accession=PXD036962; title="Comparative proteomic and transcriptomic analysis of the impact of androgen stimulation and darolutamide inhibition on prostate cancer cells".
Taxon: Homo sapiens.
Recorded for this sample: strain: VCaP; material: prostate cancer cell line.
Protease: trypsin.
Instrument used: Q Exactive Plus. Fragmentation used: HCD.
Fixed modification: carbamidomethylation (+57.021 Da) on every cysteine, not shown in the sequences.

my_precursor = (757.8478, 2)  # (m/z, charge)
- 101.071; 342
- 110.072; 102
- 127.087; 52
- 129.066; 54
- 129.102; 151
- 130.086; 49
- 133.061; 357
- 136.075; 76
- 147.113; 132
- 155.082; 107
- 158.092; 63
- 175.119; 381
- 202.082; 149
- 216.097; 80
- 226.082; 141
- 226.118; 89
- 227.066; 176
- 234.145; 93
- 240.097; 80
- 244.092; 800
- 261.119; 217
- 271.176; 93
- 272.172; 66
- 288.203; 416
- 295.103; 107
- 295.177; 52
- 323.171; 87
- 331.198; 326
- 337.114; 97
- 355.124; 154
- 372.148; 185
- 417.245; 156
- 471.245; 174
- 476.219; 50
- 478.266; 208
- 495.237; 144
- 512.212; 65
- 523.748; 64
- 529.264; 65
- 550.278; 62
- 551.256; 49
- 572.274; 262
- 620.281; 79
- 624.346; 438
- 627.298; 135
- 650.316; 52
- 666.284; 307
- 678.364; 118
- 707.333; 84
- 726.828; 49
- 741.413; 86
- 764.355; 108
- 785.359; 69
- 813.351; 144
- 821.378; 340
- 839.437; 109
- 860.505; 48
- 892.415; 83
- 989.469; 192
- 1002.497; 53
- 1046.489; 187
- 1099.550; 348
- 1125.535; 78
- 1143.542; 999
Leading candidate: DQQPGPAGGGGDFPSK
Conf.: high
Lower-ranked matches: nothing close
Intensity explained: 56% | Observed mass: 1513.681 Da | Order taken from the database: D1-Q2, G11-D12
What each peak is:
m/z 101.071: Imm-Q
m/z 127.087: int PG-CO
m/z 129.066: int AG
m/z 129.102: y1-H2O
m/z 130.086: y1-NH3
m/z 147.113: y1
m/z 155.082: int PG
m/z 216.097: a2
m/z 226.082: b2-H2O
m/z 226.118: int QP
m/z 227.066: b2-NH3
m/z 234.145: y2
m/z 244.092: b2
m/z 323.171: int PGPA
m/z 331.198: y3
m/z 355.124: b3-NH3
m/z 372.148: b3
m/z 478.266: y4
m/z 495.237: y11++
m/z 523.748: y12++
m/z 572.274: y13++
m/z 627.298: y14-H2O++
m/z 650.316: y6
m/z 707.333: y7
m/z 764.355: y8
m/z 821.378: y9
m/z 892.415: y10
m/z 989.469: y11
m/z 1046.489: y12
m/z 1125.535: y13-H2O
m/z 1143.542: y13